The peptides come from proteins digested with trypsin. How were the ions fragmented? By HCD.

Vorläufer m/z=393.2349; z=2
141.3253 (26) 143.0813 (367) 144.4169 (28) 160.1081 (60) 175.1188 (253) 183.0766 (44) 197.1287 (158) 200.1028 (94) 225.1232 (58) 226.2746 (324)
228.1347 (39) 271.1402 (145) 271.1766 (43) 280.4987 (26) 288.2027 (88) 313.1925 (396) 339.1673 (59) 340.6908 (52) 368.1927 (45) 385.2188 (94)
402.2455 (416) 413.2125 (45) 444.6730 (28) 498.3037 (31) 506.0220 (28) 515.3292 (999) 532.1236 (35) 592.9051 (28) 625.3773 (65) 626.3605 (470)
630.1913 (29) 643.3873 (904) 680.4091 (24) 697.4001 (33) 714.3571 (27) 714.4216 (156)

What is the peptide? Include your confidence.
AAQLNIR
Est. probability: 0.99

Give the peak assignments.
143.08 [b2], 175.12 [y1], 200.10 [int. AQ], 228.13 [int. LN], 271.14 [b3], 271.18 [y2-NH3], 288.20 [y2], 385.22 [y3-NH3], 402.25 [y3], 498.30 [y4-NH3], 515.33 [y4], 626.36 [y5-NH3], 643.39 [y5], 697.40 [y6-NH3], 714.42 [y6]

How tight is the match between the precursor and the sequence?
Theory gives m/z 393.2350; the error is then -0.4 ppm.

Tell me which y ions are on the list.
y1, y2, y3, y4, y5 and y6.

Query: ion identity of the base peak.
The ion at m/z 515.3292 is y4, corresponding to the last 4 residues (LNIR), charge 1+.

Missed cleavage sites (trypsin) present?
None.